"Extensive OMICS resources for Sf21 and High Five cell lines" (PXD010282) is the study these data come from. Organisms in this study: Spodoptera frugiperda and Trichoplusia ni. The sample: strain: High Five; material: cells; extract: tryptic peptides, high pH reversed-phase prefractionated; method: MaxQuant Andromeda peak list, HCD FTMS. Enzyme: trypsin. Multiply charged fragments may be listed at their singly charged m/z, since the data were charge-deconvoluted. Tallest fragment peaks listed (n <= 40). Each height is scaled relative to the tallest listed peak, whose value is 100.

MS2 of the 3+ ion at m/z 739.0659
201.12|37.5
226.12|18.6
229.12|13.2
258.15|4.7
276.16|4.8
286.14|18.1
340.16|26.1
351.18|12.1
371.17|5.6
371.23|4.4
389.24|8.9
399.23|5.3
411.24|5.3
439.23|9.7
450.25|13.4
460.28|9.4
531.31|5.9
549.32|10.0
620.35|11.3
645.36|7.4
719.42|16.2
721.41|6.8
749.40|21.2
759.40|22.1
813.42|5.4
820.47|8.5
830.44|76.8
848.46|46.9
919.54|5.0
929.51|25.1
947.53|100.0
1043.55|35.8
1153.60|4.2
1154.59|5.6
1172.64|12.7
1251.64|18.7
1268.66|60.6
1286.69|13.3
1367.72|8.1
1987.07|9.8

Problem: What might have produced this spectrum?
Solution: DLGIVNHVVPQNVANNAALEK, probability 99%

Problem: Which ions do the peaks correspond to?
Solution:
276.16	y2
389.24	y3
460.28	y4
531.31	y5
645.36	y6
759.40	y7
830.44	y8
929.51	y9
1043.55	y10
1268.66	y12
1367.72	y13
1987.07	y19
229.12	b2
286.14	b3
399.23	b4
749.40	b7
848.46	b8
947.53	b9
1172.64	b11
1286.69	b12
371.23	y3-H2O
813.42	y8-NH3
1153.60	y11-H2O
1154.59	y11-NH3
1251.64	y12-NH3
201.12	a2
258.15	a3
820.47	a8
919.54	a9
226.12	int PQ
340.16	int PQN
351.18	int VNH
371.17	int ANNA
439.23	int VPQN
450.25	int VNHV

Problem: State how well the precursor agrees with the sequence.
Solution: The mass error is +0.1 ppm, as the calculated m/z is 739.0658.

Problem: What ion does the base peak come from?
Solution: You are looking at b9 at m/z 947.53, which corresponds to the first 9 residues (DLGIVNHVV), charge 1+.

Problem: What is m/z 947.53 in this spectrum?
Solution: The m/z 947.53 peak is b9, meaning the first 9 residues (DLGIVNHVV), charge 1+.

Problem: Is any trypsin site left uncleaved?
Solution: Zero missed sites.